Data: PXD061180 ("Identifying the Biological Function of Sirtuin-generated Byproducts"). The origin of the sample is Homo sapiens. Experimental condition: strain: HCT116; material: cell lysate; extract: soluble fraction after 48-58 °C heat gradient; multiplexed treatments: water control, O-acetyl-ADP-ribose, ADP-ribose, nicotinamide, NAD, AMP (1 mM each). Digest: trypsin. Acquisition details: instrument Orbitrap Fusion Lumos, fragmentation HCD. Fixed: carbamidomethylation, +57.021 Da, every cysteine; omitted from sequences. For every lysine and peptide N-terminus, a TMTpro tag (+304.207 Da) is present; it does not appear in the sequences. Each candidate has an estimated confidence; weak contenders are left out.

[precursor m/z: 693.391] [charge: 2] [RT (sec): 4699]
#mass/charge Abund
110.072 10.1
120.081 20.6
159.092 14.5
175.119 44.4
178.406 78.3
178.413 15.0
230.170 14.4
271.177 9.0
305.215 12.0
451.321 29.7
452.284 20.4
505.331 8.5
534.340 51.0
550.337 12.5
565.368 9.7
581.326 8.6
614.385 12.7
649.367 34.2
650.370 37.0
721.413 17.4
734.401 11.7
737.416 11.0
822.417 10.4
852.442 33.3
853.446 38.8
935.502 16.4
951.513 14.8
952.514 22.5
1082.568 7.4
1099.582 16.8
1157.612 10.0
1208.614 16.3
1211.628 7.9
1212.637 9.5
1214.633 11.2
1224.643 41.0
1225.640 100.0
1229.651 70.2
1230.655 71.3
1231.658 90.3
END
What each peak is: 120.081 [imm(F)], 175.119 [y1], 271.177 [y2-17], 305.215 [cleaved tag], 452.284 [b1], 534.340 [y4], 565.368 [b2], 649.367 [y5], 737.416 [b4], 852.442 [b5], 951.513 [b6]
Top hit: FLGDDVFLR
Match confidence: very high
PTMs: only the fixed ones
Formula: C59[13C]7H101N13[15N]2O17
Bonds covered: 6 of 8
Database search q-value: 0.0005
Protein match: Glycogen phosphorylase, liver form (PYGL, P06737)
Measured neutral mass: 1384.767 Da
Order taken from the database: G3-D4, F7-L8